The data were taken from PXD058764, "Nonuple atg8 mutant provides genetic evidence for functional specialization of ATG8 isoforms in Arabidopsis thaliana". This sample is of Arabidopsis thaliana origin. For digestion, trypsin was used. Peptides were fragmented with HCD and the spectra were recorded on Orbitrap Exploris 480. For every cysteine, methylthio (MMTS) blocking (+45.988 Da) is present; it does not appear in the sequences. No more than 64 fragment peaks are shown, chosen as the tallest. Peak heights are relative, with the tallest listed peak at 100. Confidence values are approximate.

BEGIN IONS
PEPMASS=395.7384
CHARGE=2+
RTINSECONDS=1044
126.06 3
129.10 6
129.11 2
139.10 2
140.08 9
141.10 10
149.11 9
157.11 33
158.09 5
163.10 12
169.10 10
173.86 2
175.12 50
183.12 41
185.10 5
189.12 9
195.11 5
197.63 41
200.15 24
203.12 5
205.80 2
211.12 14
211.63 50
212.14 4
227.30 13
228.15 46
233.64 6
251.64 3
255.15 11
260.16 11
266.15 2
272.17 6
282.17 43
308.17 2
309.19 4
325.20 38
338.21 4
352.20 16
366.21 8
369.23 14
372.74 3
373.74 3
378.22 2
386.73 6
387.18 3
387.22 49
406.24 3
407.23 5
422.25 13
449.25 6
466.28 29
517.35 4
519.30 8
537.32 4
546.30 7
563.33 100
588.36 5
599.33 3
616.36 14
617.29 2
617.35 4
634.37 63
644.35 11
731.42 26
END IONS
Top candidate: RAPPPPR (prob. 99%)
Modified residues: none
Chemical formula: C35H59N13O8
Monoisotopic mass: 789.4610 Da
Mass error: +1.6 ppm
Intensity explained: 74%
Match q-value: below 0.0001
Protein match: Copper transporter 5 (COPT5, Q93VM8)
Location: 59-65
Protein's organism: Arabidopsis thaliana
Order not shown by the fragments: none
Peak labels: 175.12 y1; 272.17 y2; 369.23 y3; 466.28 y4; 233.64 y4^2; 563.33 y5; 282.17 y5^2; 634.37 y6; 228.15 b2; 325.20 b3; 422.25 b4; 211.63 b4^2; 519.30 b5; 260.16 b5^2; 616.36 b6; 157.11 y1-18; 158.09 y1-17; 255.15 y2-17; 352.20 y3-17; 449.25 y4-17; 546.30 y5-17; 211.12 b2-17; 308.17 b3-17; 203.12 b4-17^2; 251.64 b5-17^2; 599.33 b6-17; 129.11 a1; 200.15 a2; 588.36 a6; 386.73 precursor-18^2; 387.22 precursor-17^2; 141.10 AP-28 internal; 169.10 AP internal; 195.11 PP internal; 266.15 APP internal